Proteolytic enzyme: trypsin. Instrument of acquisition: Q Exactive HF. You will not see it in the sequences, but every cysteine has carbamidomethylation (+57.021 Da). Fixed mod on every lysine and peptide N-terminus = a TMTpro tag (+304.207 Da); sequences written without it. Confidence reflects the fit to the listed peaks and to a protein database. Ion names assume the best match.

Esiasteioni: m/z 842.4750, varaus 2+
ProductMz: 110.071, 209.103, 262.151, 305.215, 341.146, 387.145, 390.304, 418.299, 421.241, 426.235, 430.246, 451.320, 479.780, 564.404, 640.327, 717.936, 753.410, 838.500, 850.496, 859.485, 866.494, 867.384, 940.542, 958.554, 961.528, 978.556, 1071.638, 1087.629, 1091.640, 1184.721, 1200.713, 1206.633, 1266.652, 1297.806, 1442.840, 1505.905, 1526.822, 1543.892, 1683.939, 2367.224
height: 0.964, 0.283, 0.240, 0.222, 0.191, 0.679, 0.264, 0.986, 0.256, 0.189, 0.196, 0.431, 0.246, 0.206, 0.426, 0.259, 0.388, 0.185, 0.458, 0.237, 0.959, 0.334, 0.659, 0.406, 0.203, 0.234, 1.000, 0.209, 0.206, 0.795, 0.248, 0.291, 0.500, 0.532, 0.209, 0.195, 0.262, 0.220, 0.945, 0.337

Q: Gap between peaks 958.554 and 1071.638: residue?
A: Taking the difference yields 113.084, in agreement with leucine or isoleucine (L/I), residue mass 113.084.

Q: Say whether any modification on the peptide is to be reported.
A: None.

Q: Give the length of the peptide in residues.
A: Its length is 12 residues.

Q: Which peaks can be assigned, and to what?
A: 110.071 (imm H); 209.103 (int(HA)); 305.215 (intact tag); 387.145 (y3); 390.304 (a1); 418.299 (b1); 717.936 (b10²⁺); 859.485 (b5); 940.542 (b6-H2O); 958.554 (b6); 1071.638 (b7); 1184.721 (b8); 1266.652 (y11); 1297.806 (b9); 1505.905 (b11); 1683.939 (precursor)

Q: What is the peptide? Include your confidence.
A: IPEQSVLLLHAC, 0.99

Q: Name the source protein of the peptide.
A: Aspartate aminotransferase, mitochondrial (Got2, P00507), residues 201 to 212 (shared; other genes: 1).